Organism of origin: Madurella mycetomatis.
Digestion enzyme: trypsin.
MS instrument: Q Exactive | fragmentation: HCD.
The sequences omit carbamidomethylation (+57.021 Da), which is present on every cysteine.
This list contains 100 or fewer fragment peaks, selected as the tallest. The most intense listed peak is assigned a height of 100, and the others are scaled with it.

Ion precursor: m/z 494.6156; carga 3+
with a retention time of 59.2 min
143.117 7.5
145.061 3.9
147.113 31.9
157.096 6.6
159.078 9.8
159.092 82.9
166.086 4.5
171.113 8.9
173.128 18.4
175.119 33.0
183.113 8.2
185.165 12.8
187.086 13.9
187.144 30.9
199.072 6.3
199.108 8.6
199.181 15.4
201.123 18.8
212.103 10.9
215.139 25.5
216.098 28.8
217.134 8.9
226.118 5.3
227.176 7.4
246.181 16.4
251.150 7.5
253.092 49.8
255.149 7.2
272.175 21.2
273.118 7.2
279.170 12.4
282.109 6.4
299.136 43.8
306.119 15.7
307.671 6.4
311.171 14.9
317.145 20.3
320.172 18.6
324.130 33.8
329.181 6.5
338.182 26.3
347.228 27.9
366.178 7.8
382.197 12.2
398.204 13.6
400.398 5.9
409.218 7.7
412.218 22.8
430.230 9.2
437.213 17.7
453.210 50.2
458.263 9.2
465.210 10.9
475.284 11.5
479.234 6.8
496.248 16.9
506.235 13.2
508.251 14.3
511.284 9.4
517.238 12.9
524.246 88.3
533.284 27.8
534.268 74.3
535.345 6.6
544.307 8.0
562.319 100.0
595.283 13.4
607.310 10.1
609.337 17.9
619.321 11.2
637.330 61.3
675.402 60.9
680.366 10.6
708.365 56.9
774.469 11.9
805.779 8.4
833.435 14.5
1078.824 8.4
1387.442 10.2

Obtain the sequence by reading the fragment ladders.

A precursor at m/z 494.6156 with charge 3+ means a neutral mass of 1480.825 Da.

y series from the C-terminal end, starting value H2O + H+ (19.018):
y1 147.113: +128.095 = K
y2 246.181: +99.068 = V
y3 347.228: +101.047 = T
y4 475.284: +128.056 = Q
y5 562.319: +87.035 = S
y6 675.402: +113.083 = L/I
y7 774.469: +99.067 = V
The gap from the last y ion to the whole peptide (MH+) is 707.36, which corresponds to a gap that this step does not resolve

We read the b series from the N-terminus, starting from a proton (1.007):
b2 201.123: +200.116 = a gap that could be L/I + S, or T + V
b3 338.182: +137.059 = H
b4 453.210: +115.028 = D
b5 524.246: +71.036 = A
b6 637.330: +113.084 = L/I
b7 708.365: +71.035 = A

What the steps support is [gap 200.116]HDALAVLSQTVK; they leave the rest open. L = Leu or Ile.

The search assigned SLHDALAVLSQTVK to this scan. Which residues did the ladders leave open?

200.116 = SL (calculated 200.116)
Total: 1480.825 Da calculated, 1480.825 Da from the precursor.

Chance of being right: 99%
Ion assignments: 147.113 y1 | 246.181 y2 | 347.228 y3 | 475.284 y4 | 562.319 y5 | 675.402 y6 | 774.469 y7 | 201.123 b2 | 338.182 b3 | 453.210 b4 | 524.246 b5 | 637.330 b6 | 708.365 b7 | 458.263 y4-NH3 | 544.307 y5-H2O | 183.113 b2-H2O | 320.172 b3-H2O | 506.235 b5-H2O | 619.321 b6-H2O | 173.128 a2 | 496.248 a5 | 609.337 a6 | 143.117 internal AV-CO | 171.113 internal AV | 216.098 internal SQ | 251.150 internal LH | 253.092 internal HD | 299.136 internal SQT-H2O | 311.171 internal LSQ-H2O | 317.145 internal SQT | 324.130 internal HDA | 329.181 internal LSQ | 366.178 internal LHD | 430.230 internal LSQT | 437.213 internal LHDA